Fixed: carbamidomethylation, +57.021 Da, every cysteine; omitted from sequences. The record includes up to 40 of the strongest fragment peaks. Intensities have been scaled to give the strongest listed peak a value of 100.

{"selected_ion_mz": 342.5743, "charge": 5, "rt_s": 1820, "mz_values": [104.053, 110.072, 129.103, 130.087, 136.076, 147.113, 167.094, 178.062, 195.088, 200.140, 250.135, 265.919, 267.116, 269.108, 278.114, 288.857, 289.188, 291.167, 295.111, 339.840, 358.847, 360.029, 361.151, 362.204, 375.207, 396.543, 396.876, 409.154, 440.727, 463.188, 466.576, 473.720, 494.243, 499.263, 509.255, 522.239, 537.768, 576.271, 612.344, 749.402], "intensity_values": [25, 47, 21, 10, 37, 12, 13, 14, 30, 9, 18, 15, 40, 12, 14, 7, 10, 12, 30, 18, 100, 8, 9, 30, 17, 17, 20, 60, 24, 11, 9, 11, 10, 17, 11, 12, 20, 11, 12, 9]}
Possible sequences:
1. MYNLLGHMHLHAGSK	0.99
Explained intensity: 87% | Bond coverage: 12 of 14
Fragment annotation:
104.053: imm(M)
110.072: imm(H)
129.103: y1-H2O
130.087: y1-NH3
136.076: imm(Y)
147.113: y1
167.094: y5^3+
195.088: GH internal
250.135: y5^2+
267.116: a2
269.108: HM internal
278.114: YN internal
291.167: y3
295.111: b2
339.840: y9^3+
358.847: y10^3+
362.204: y4
375.207: y7^2+
396.543: y11^3+
396.876: y11^3+ M+1
409.154: b3
440.727: y8^2+
463.188: GHMH internal
494.243: a4
499.263: y5
509.255: y9^2+
522.239: b4
537.768: y10^2+
612.344: y6
749.402: y7

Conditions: Organism of origin: Homo sapiens. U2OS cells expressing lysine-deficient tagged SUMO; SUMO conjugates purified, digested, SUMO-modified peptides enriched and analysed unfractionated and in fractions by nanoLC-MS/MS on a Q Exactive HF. Sample details: strain: U2OS; material: cells; method: Q Exactive HF; fraction: F6. Digestion protease: trypsin. The fragmentation method was HCD.